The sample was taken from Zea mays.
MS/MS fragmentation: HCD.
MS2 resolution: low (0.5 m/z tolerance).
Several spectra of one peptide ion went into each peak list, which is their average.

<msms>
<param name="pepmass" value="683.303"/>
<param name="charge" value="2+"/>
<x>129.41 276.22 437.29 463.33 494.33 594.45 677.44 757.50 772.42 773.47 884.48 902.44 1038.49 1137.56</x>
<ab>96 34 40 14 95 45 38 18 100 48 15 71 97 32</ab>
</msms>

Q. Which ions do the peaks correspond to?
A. {"276.22": "y2", "494.33": "y4", "772.42": "y6", "1038.49": "y8", "1137.56": "y9", "594.45": "b5", "757.50": "b6", "884.48": "y7-NH3", "773.47": "y6 isotope"}

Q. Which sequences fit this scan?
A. VEVHEYDMSEK (almost certain, 99%)

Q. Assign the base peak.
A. For m/z 772.42, the assignment is y6: the last 6 residues (YDMSEK), charge 1+.

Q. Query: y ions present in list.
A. y2, y4, y6, y8 and y9.

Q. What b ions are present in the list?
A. b5 and b6.